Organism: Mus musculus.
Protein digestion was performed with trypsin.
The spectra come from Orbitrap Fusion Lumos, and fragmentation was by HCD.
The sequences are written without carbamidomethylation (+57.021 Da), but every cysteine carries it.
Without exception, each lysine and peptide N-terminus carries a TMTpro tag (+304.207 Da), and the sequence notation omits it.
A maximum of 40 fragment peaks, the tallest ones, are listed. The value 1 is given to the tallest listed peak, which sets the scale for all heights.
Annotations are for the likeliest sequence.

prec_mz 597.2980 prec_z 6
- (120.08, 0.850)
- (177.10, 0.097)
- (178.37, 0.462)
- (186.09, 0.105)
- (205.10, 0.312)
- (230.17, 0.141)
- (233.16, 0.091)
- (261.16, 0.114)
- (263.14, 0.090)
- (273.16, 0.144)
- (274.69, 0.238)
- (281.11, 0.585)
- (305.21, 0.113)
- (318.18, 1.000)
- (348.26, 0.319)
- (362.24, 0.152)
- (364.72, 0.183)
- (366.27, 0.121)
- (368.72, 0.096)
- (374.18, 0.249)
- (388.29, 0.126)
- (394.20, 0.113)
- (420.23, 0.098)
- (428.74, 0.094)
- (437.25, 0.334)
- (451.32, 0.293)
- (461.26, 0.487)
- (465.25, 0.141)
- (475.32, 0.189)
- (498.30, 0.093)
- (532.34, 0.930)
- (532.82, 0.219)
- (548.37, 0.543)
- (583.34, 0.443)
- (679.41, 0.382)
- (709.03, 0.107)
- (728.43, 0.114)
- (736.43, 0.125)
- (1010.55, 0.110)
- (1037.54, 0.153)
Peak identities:
y1: 451.32
y2: 548.37
y2^2: 274.69
b1: 362.24
b2: 475.32
b3: 532.34
b4: 679.41
b5: 736.43
y5-H3PO4^2: 437.25
int. GAG: 186.09
int. IGF: 318.18
F immonium: 120.08
tag ion: 305.21
Assignment: GIGFGQGAGCLSTDTGEHLGLQFQQS[Phospho]PK (very likely, 85%)
Modified residues: phosphorylation on S26; Molecular formula: C140[13C]14H243N38[15N]4O51PS; Calculated mass: 3577.7522 Da; Error: -2.2 ppm; Matched intensity: 50%; Protein: Cysteine and glycine-rich protein 3 (Csrp3, P50462); Position in protein: 70-97; Species: Mus musculus; Precursor neutral mass: 3577.744 Da; Order not shown by the fragments: Q6-S26